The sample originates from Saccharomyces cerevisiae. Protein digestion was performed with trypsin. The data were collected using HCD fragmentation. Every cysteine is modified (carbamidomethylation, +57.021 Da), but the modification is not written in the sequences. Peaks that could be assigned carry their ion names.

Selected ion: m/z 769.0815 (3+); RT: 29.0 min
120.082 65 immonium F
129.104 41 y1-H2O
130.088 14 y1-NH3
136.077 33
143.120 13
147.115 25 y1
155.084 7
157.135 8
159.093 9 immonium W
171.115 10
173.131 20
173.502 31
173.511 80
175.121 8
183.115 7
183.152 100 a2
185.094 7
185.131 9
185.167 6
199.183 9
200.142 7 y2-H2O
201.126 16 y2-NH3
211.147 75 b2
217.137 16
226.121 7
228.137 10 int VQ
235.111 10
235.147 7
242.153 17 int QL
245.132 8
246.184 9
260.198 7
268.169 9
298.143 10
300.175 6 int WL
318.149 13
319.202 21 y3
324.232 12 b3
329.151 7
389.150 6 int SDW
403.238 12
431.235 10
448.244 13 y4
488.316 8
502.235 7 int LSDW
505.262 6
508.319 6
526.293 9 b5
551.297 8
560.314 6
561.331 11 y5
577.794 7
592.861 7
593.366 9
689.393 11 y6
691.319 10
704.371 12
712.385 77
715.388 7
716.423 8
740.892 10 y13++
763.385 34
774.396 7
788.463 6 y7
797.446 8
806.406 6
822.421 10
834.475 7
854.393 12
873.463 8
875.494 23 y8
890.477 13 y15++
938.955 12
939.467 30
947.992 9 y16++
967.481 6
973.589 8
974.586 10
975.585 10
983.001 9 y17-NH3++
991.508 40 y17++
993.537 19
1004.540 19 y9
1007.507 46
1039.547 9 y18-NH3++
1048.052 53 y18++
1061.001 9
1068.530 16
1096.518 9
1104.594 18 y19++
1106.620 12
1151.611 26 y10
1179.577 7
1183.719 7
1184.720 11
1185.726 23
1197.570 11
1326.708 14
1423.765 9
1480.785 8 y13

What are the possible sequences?
PLLSDWLSNKFESVQLETAK (99%)

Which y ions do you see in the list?
y1, y3, y4, y5, y6, y7, y8, y9, y10, y13, y15, y16, y17, y18 and y19.